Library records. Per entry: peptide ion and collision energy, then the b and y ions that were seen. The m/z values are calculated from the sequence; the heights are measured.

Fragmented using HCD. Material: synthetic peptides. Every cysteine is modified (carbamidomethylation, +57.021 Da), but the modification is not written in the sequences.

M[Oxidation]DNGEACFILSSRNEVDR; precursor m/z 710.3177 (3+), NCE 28
175.119 : 20.3 (y1+)
263.070 : 26.6 (b2+)
377.113 : 9.4 (b3+)
389.214 : 3.1 (y3+)
434.134 : 4.7 (b4+)
438.220 : 3.1 (y7++)
481.736 : 17.2 (y8++)
538.278 : 20.3 (y9++)
563.177 : 3.1 (b5+)
594.820 : 10.9 (y10++)
668.354 : 34.4 (y11++)
748.370 : 46.9 (y12++)
783.888 : 89.1 (y13++)
848.410 : 29.7 (y14++)
876.920 : 100.0 (y15++)
933.942 : 67.2 (y16++)
991.455 : 35.9 (y17++)

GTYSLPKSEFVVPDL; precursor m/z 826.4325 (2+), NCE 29
247.129 : 5.0 (y2+)
344.182 : 100.0 (y3+)
409.172 : 1.0 (b4+)
443.250 : 7.0 (y4+)
522.256 : 1.0 (b5+)
963.478 : 2.0 (b9+)
1110.547 : 6.0 (b10+)
1130.609 : 3.0 (y10+)
1209.615 : 9.0 (b11+)
1308.683 : 24.0 (b12+)

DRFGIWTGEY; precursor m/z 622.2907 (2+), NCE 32
182.081 : 100.0 (y1+)
272.135 : 11.0 (b2+)
311.124 : 6.0 (y2+)
368.145 : 4.0 (y3+)
388.198 : 2.0 (b6++)
438.722 : 3.0 (b7++)
467.233 : 6.0 (b8++)
469.193 : 5.0 (y4+)
476.225 : 12.0 (b4+)
589.309 : 64.0 (b5+)
655.272 : 3.0 (y5+)
775.389 : 61.0 (b6+)
876.436 : 41.0 (b7+)
933.458 : 66.0 (b8+)
1062.500 : 78.0 (b9+)

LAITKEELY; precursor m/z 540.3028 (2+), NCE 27
182.081 : 62.0 (y1+)
185.128 : 67.0 (b2+)
295.165 : 10.0 (y2+)
298.213 : 7.0 (b3+)
393.224 : 4.0 (b7++)
399.260 : 5.0 (b4+)
448.242 : 23.0 (y7++)
449.766 : 3.0 (b8++)
553.250 : 2.0 (y4+)
656.398 : 4.0 (b6+)
681.345 : 21.0 (y5+)
782.393 : 77.0 (y6+)
785.440 : 45.0 (b7+)
895.477 : 100.0 (y7+)
898.524 : 43.0 (b8+)
966.514 : 38.0 (y8+)

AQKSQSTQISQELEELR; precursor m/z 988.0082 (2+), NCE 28
175.119 : 20.0 (y1+)
200.103 : 40.0 (b2+)
288.203 : 28.0 (y2+)
328.198 : 16.0 (b3+)
415.230 : 24.0 (b4+)
417.246 : 20.0 (y3+)
543.289 : 20.0 (b5+)
546.288 : 16.0 (y4+)
630.321 : 16.0 (b6+)
659.372 : 20.0 (y5+)
731.368 : 8.0 (b7+)
788.415 : 16.0 (y6+)
859.427 : 12.0 (b8+)
888.460 : 100.0 (y15++)
916.473 : 16.0 (y7+)
952.490 : 8.0 (y16++)
972.511 : 24.0 (b9+)
1003.505 : 88.0 (y8+)
1059.543 : 4.0 (b10+)
1116.589 : 36.0 (y9+)
1244.648 : 24.0 (y10+)
1316.644 : 4.0 (b12+)
1345.696 : 24.0 (y11+)
1432.728 : 40.0 (y12+)
1560.786 : 20.0 (y13+)
1647.818 : 48.0 (y14+)
1775.913 : 4.0 (y15+)

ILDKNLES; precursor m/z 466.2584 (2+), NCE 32
106.050 : 57.0 (y1+)
227.175 : 49.0 (b2+)
235.092 : 8.0 (y2+)
342.202 : 7.0 (b3+)
462.219 : 6.0 (y4+)
470.297 : 9.0 (b4+)
584.340 : 68.0 (b5+)
590.314 : 21.0 (y5+)
697.424 : 27.0 (b6+)
705.341 : 100.0 (y6+)
818.425 : 63.0 (y7+)
826.467 : 8.0 (b7+)

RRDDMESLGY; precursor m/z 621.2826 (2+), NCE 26
402.177 : 100.0 (b6++)
502.235 : 100.0 (b8++)
530.746 : 100.0 (b9++)
543.263 : 100.0 (b4+)

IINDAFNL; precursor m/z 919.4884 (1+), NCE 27
132.102 : 4.0 (y1+)
227.175 : 15.0 (b2+)
246.145 : 14.0 (y2+)
341.218 : 13.0 (b3+)
393.213 : 14.0 (y3+)
456.245 : 41.0 (b4+)
464.250 : 7.0 (y4+)
527.282 : 95.0 (b5+)
579.277 : 12.0 (y5+)
674.351 : 87.0 (b6+)
693.320 : 33.0 (y6+)
788.394 : 100.0 (b7+)
806.404 : 7.0 (y7+)

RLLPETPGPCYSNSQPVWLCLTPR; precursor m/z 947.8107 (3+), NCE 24
175.119 : 2.0 (y1+)
270.192 : 3.0 (b2+)
272.172 : 17.0 (y2+)
373.219 : 17.0 (y3+)
383.277 : 45.0 (b3+)
473.252 : 3.0 (y7++)
486.303 : 3.0 (y4+)
561.292 : 3.0 (b10++)
571.313 : 38.0 (y9++)
609.372 : 14.0 (b5+)
635.342 : 3.0 (y10++)
642.824 : 6.0 (b11++)
646.334 : 19.0 (y5+)
686.340 : 6.0 (b12++)
710.420 : 45.0 (b6+)
735.880 : 2.0 (y12++)
743.361 : 6.0 (b13++)
759.418 : 20.0 (y6+)
786.877 : 19.0 (b14++)
850.907 : 19.0 (b15++)
864.494 : 9.0 (b8+)
899.433 : 4.0 (b16++)
940.943 : 3.0 (y15++)
945.497 : 29.0 (y7+)
948.967 : 50.0 (b17++)
1042.007 : 10.0 (b18++)
1044.566 : 5.0 (y8+)
1066.506 : 23.0 (y18++)
1098.549 : 8.0 (b19++)
1121.577 : 8.0 (b10+)
1141.619 : 100.0 (y9+)
1230.078 : 7.0 (y21++)
1269.677 : 8.0 (y10+)
1284.641 : 12.0 (b11+)
1285.630 : 9.0 (b22++)
1286.620 : 5.0 (y22++)
1356.709 : 7.0 (y11+)
1371.673 : 5.0 (b12+)
1485.715 : 3.0 (b13+)
1557.784 : 4.0 (y13+)
1572.748 : 4.0 (b14+)
1700.806 : 14.0 (b15+)

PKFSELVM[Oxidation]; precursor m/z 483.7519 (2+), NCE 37
166.053 : 100.0 (y1+)
226.155 : 19.0 (b2+)
265.122 : 18.0 (y2+)
373.223 : 7.0 (b3+)
460.255 : 2.0 (b4+)
589.298 : 9.0 (b5+)
702.382 : 17.0 (b6+)
801.451 : 5.0 (b7+)

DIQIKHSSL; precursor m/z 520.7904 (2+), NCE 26
132.102 : 11.1 (y1+)
219.134 : 22.2 (y2+)
229.118 : 50.0 (b2+)
306.166 : 11.1 (y3+)
357.177 : 72.2 (b3+)
368.211 : 5.6 (b6++)
406.735 : 83.3 (y7++)
411.727 : 27.8 (b7++)
443.225 : 27.8 (y4+)
455.243 : 44.4 (b8++)
463.277 : 50.0 (y8++)
470.261 : 11.1 (b4+)
571.320 : 66.7 (y5+)
684.404 : 94.4 (y6+)
812.462 : 100.0 (y7+)
822.447 : 16.7 (b7+)